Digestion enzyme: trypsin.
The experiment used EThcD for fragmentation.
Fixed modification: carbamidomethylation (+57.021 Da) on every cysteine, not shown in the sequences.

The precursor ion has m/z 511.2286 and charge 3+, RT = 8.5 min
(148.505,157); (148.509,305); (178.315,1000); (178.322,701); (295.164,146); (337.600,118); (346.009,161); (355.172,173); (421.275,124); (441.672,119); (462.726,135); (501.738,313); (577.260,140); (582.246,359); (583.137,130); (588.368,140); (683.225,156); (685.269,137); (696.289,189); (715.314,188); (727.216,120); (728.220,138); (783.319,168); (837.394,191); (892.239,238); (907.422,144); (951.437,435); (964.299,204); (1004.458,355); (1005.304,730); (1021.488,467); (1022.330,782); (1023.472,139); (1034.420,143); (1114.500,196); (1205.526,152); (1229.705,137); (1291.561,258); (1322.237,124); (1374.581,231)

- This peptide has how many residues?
  Residue count: 13.

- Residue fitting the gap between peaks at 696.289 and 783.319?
  Gap: 87.030 | Match: serine (S) | Residue mass: 87.032

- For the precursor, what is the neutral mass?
  Neutral mass: 1530.664 Da; formula: (m/z − 1.00728) × 3.

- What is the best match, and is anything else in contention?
  SHSIGHNSNYMER (confidence 99%)

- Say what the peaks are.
  z4+ 582.246, z5+ 696.289, z6+ 783.319, c8+ 837.394, c9+ 951.437, z8+ 1034.420, c10+ 1114.500, z10+H+ 1205.526, z11+ 1291.561, c12+ 1374.581

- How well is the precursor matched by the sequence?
  Calculated m/z 511.2284 implies an error of +0.4 ppm.

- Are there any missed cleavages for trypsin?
  No, none.

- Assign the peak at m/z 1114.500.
  m/z 1114.500 corresponds to c10+, i.e. the first 10 residues (SHSIGHNSNY), charge 1+.

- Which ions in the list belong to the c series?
  c8, c9, c10 and c12.